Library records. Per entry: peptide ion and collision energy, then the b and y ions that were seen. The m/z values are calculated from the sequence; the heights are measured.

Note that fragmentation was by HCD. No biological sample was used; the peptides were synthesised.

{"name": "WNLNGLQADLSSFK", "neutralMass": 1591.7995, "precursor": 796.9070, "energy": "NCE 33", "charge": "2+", "mz": [147.113, 294.181, 301.130, 381.213, 414.214, 468.245, 528.257, 581.329, 585.278, 646.846, 696.356, 767.393, 826.421, 895.452, 1008.536, 1012.485, 1065.557, 1179.600, 1292.684, 1406.727], "intensity": [16, 15, 100, 22, 22, 34, 3, 32, 4, 3, 25, 48, 2, 45, 17, 1, 51, 55, 39, 11], "ann": ["y1", "y2", "b2", "y3", "b3", "y4", "b4", "y5", "b5", "y12++", "y6", "y7", "b7", "y8", "y9", "b9", "y10", "y11", "y12", "y13"]}

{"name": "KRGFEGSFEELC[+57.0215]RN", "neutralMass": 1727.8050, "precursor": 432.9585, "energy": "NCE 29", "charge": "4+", "mz": [133.061, 225.100, 281.642, 285.203, 289.162, 309.672, 338.182, 381.698, 449.193, 455.233, 489.293, 519.754, 562.277, 584.275, 618.336, 640.817, 675.357, 691.319, 762.389, 909.458, 1038.500, 1167.543], "intensity": [8, 6, 10, 1, 13, 1, 2, 17, 100, 37, 1, 44, 39, 42, 7, 1, 3, 13, 7, 3, 2, 1], "ann": ["y1", "y3++", "y4++", "b2", "y2", "b5++", "b6++", "b7++", "y3", "b8++", "b4", "b9++", "y4", "b10++", "b5", "b11++", "b6", "y5", "b7", "b8", "b9", "b10"]}

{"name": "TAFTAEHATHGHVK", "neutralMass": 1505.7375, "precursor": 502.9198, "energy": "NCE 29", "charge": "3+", "mz": [147.113, 173.092, 246.181, 320.160, 375.206, 440.262, 443.736, 508.257, 543.776, 594.299, 621.288, 667.834, 678.368, 680.823, 703.352, 749.405, 886.464], "intensity": [3, 28, 2, 2, 2, 2, 5, 5, 16, 40, 2, 100, 2, 3, 14, 2, 3], "ann": ["y1", "b2", "y2", "b3", "y7++", "y4", "y8++", "y9++", "y10++", "y11++", "b6", "y12++", "y6", "b13++", "y13++", "y7", "y8"]}

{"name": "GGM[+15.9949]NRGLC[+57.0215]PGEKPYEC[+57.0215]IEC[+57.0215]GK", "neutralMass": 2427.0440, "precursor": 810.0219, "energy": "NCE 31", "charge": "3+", "mz": [147.113, 204.134, 351.671, 364.165, 431.687, 493.208, 508.724, 532.230, 573.245, 578.244, 589.251, 606.292, 642.292, 685.819, 702.335, 766.322, 783.850, 862.366, 895.365, 911.887, 1016.440, 1032.950, 1058.428, 1145.483, 1155.481, 1273.578, 1283.576], "intensity": [12, 25, 3, 47, 5, 21, 11, 5, 12, 32, 3, 8, 16, 4, 23, 23, 17, 66, 19, 5, 8, 5, 12, 38, 100, 9, 5], "ann": ["y1", "y2", "b7++", "y3", "b8++", "y4", "b10++", "b5", "b11++", "y9++", "b6", "y5", "y10++", "b13++", "b7", "y6", "y13++", "b8", "y7", "b16++", "b10", "b18++", "y8", "b11", "y9", "b12", "y10"]}

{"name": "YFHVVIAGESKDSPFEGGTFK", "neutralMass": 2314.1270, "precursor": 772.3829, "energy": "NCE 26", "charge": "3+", "mz": [147.113, 294.181, 311.139, 441.721, 448.198, 452.250, 509.272, 547.266, 606.798, 616.327, 646.335, 650.314, 673.841, 717.357, 743.346, 759.419, 778.865, 830.456, 835.407, 882.436, 884.941, 887.477, 934.475, 960.960, 969.468, 1003.005, 1011.484, 1016.520, 1084.495, 1103.552, 1212.589, 1299.622], "intensity": [15, 8, 7, 5, 62, 4, 10, 36, 6, 3, 25, 25, 14, 10, 17, 14, 27, 11, 33, 30, 100, 4, 83, 3, 24, 33, 7, 11, 33, 9, 6, 5], "ann": ["y1", "y2", "b2", "y8++", "b3", "y4", "y5", "b4", "y11++", "b11++", "b5", "y12++", "b12++", "b13++", "y14++", "b6", "y15++", "b7", "y16++", "y8", "y17++", "b8", "y18++", "b18++", "y9", "y19++", "b19++", "b9", "y10", "b10", "y11", "y12"]}

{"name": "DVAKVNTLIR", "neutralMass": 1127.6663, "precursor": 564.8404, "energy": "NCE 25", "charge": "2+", "mz": [175.119, 215.103, 286.140, 288.203, 401.287, 414.235, 422.274, 457.793, 502.335, 507.327, 513.303, 616.378, 627.346, 715.446, 728.394, 841.478, 843.541, 914.578, 954.562], "intensity": [12, 25, 11, 3, 3, 7, 39, 100, 5, 36, 18, 43, 3, 69, 1, 2, 20, 22, 3], "ann": ["y1", "b2", "b3", "y2", "y3", "b4", "y7++", "y8++", "y4", "y9++", "b5", "y5", "b6", "y6", "b7", "b8", "y7", "y8", "b9"]}

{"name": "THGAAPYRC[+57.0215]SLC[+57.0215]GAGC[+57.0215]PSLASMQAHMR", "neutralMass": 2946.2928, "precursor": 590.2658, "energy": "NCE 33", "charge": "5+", "mz": [175.119, 239.114, 296.135, 306.159, 367.172, 410.202, 430.697, 438.210, 443.218, 466.215, 514.255, 522.758, 525.239, 551.248, 566.273, 607.790, 614.800, 642.314, 687.806, 694.815, 698.326, 716.316, 751.835, 773.355, 780.346, 860.387, 931.424, 1044.508, 1131.540, 1228.593], "intensity": [69, 65, 11, 20, 13, 42, 13, 35, 16, 21, 29, 25, 6, 47, 25, 39, 100, 36, 11, 8, 9, 53, 29, 21, 24, 50, 48, 14, 16, 7], "ann": ["y1", "b2", "b3", "y2", "b4", "y11+++", "y7++", "b5", "y3", "y8++", "y4", "y9++", "y15+++", "b10++", "y10++", "b11++", "y11++", "y5", "b12++", "y12++", "b7", "b13++", "b14++", "y6", "b15++", "y7", "y8", "y9", "y10", "y11"]}